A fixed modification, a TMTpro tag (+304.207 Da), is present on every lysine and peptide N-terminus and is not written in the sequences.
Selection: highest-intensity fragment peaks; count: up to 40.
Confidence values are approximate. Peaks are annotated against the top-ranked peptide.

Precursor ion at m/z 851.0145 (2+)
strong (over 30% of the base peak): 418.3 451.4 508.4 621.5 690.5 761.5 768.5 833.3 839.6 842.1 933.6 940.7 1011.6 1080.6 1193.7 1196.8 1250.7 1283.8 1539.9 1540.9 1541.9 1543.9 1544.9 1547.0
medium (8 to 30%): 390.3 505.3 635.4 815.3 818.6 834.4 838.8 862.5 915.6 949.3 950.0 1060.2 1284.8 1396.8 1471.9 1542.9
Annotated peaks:
ion	m/z
y2	508.4
b9	1193.7
prec-H2O 2+	842.1
y10	1283.8
b8	1080.6
y3	621.5
y6	940.7
y4	768.5
b5	761.5
y5	839.6
b7	933.6
b1	418.3
y1	451.4
b4	690.5
y7	1011.6
y9	1196.8
b10	1250.7
b6	862.5
b2	505.3
b7-H2O	915.6
y10 isotope	1284.8
a1	390.3
Ranking:
1) LSGQATAFLGK: 99%
Mods: only the fixed ones | Chemical formula: C65[13C]14H131N15[15N]4O21 | Monoisotopic mass: 1700.0118 Da | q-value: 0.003 | Source protein: Ribosomal L1 domain-containing protein CG13096 (CG13096, Q9VLK2) | Protein positions: 404-414 | Species: Drosophila melanogaster | Precursor neutral mass: 1700.014 Da | Stretches of unproven order: G3-Q4

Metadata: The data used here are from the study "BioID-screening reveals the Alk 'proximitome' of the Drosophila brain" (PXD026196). Source species: Drosophila melanogaster. Sample details: material: larval brain; extract: streptavidin pull-down of biotinylated proteins. Enzyme used for proteolysis: trypsin. Mass spectrometer: Orbitrap Fusion Lumos. Fragmentation method: CID. Fragment masses are of low resolution, good to about 0.5 m/z.